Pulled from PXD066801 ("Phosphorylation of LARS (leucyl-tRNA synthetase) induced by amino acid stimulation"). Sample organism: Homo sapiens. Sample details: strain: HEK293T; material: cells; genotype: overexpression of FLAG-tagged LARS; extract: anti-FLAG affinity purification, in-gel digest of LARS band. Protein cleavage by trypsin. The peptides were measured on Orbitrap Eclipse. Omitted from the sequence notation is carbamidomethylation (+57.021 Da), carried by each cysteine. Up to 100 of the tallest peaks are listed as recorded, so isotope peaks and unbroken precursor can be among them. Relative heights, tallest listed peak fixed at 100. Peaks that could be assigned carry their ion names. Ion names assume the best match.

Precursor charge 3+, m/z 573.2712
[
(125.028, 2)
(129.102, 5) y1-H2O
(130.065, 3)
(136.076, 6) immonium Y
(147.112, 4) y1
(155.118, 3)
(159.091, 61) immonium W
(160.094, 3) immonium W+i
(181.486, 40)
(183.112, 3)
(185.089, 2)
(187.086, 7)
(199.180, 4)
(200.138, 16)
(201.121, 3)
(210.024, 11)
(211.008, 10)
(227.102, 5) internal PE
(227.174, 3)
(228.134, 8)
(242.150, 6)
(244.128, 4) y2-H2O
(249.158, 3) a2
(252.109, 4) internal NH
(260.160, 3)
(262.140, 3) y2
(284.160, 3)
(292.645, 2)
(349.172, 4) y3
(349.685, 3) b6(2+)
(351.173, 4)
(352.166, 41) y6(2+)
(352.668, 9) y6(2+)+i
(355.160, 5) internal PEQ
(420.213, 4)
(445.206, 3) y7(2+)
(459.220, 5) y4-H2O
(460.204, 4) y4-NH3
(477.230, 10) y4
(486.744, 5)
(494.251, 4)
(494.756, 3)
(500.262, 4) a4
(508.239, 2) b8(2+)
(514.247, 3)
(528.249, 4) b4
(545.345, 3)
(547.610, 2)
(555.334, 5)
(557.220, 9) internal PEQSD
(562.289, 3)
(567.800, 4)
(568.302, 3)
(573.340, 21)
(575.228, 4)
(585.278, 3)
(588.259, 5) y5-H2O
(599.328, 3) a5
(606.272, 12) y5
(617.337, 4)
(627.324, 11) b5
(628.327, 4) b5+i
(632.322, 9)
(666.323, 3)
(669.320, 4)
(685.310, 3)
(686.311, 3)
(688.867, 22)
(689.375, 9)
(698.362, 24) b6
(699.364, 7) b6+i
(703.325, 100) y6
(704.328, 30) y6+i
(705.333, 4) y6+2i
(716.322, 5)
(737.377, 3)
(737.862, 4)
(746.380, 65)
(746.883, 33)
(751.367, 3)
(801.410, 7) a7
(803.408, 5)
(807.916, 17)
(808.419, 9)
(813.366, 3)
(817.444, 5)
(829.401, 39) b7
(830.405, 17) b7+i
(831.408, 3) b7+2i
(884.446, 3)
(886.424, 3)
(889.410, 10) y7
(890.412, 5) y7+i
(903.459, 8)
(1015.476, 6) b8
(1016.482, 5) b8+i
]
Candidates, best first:
1. LYNHVAMWPEQSDK 0.99
Modified residues: none
Calculated monoisotopic mass: 1716.7930 Da
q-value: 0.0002
Source protein: Leucine--tRNA ligase, cytoplasmic (LARS1, Q9P2J5)
Location: 686-699
Species: Homo sapiens
Measured neutral mass: 1716.792 Da
Residues the ladder does not order: L1-H4